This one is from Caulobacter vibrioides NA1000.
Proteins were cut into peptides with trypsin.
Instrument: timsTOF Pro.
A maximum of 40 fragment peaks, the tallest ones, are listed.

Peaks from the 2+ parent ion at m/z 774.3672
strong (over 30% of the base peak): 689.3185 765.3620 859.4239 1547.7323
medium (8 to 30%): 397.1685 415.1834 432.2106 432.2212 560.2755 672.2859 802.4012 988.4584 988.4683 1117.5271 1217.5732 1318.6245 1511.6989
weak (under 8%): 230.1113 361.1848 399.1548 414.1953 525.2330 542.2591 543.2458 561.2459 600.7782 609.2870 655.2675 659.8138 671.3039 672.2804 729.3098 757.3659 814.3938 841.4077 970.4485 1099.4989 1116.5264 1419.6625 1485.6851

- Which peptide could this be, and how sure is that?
  QTTTQEGIEQADAR (0.99)

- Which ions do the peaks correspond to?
  y3	361.18
y4	432.22
y7	802.40
y9	988.47
y11	1217.57
y11²⁺	609.29
y12	1318.62
y12²⁺	659.81
y13	1419.66
b2	230.11
b4	432.21
b5	560.28
b6	689.32
b8	859.42
b9	988.46
b10	1116.53
y11-NH3²⁺	600.78
b4-H2O	414.20
b4-NH3	415.18
b5-H2O	542.26
b5-NH3	543.25
b6-H2O	671.30
b6-NH3	672.29
b7-NH3	729.31
b8-H2O	841.41
b9-H2O	970.45
b10-NH3	1099.50
parent-H2O²⁺	765.36
parent	1547.73

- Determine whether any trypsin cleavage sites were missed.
  Zero missed sites.

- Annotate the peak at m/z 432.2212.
  Ion y4 is the peak at m/z 432.2212: the last 4 residues (ADAR), charge 1+.

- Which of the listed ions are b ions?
  b2, b4, b5, b6, b8, b9 and b10.